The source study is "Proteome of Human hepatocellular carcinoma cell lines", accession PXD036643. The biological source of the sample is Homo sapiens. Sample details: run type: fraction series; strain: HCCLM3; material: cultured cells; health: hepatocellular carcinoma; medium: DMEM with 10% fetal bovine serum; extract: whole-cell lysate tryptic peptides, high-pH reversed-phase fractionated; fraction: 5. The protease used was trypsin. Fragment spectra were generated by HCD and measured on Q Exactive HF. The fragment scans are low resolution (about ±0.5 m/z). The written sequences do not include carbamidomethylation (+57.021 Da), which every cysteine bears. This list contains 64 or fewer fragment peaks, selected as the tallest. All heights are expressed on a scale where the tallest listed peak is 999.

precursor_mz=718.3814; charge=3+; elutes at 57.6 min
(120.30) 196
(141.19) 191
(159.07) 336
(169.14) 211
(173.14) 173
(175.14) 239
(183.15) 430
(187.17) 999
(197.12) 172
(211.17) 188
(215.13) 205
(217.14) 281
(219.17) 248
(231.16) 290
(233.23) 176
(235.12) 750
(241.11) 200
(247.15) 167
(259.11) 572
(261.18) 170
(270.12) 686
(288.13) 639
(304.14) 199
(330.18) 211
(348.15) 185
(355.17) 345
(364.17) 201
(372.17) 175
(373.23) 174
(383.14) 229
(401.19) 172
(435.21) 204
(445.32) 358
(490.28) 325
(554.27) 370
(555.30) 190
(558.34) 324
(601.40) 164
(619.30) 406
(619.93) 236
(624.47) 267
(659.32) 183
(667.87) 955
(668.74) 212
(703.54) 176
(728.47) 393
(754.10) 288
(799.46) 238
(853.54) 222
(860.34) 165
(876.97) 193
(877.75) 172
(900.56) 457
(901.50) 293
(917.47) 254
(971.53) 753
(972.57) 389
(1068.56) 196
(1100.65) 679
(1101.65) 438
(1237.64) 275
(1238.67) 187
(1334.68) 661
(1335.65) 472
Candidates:
* GETIFVTAPHEATAGIIGVNR (confidence 99%)
Modifications: none
Molecular formula: C95H153N27O30
Calculated monoisotopic mass: 2152.1277 Da
Mass error: -2.5 ppm
Intensity explained: 56%
From protein: Clathrin heavy chain 1 (CLTC, Q00610)
Location: 300-320
Species: Homo sapiens
Measured neutral mass: 2152.122 Da
Marked peaks:
(120.30) 196 = unassigned
(141.19) 191 = unassigned
(159.07) 336 = a2+
(169.14) 211 = b2-H2O+
(173.14) 173 = unassigned
(175.14) 239 = y1+
(183.15) 430 = unassigned
(187.17) 999 = b2+
(197.12) 172 = unassigned
(211.17) 188 = unassigned
(215.13) 205 = unassigned
(217.14) 281 = unassigned
(219.17) 248 = unassigned
(231.16) 290 = unassigned
(233.23) 176 = unassigned
(235.12) 750 = unassigned
(241.11) 200 = unassigned
(247.15) 167 = unassigned
(259.11) 572 = unassigned
(261.18) 170 = unassigned
(270.12) 686 = b3-H2O+
(288.13) 639 = b3+
(304.14) 199 = unassigned
(330.18) 211 = unassigned
(348.15) 185 = unassigned
(355.17) 345 = unassigned
(364.17) 201 = unassigned
(372.17) 175 = unassigned
(373.23) 174 = unassigned
(383.14) 229 = b4-H2O+
(401.19) 172 = b4+
(435.21) 204 = unassigned
(445.32) 358 = y4+
(490.28) 325 = unassigned
(554.27) 370 = unassigned
(555.30) 190 = unassigned
(558.34) 324 = y5+
(601.40) 164 = unassigned
(619.30) 406 = y12++
(619.93) 236 = unassigned
(624.47) 267 = unassigned
(659.32) 183 = unassigned
(667.87) 955 = y13++
(668.74) 212 = unassigned
(703.54) 176 = y14++
(728.47) 393 = y7+
(754.10) 288 = y15++
(799.46) 238 = y8+
(853.54) 222 = unassigned
(860.34) 165 = unassigned
(876.97) 193 = y17++
(877.75) 172 = unassigned
(900.56) 457 = y9+
(901.50) 293 = y9+ isotope
(917.47) 254 = unassigned
(971.53) 753 = y10+
(972.57) 389 = y10+ isotope
(1068.56) 196 = unassigned
(1100.65) 679 = y11+
(1101.65) 438 = y11+ isotope
(1237.64) 275 = y12+
(1238.67) 187 = y12+ isotope
(1334.68) 661 = y13+
(1335.65) 472 = y13+ isotope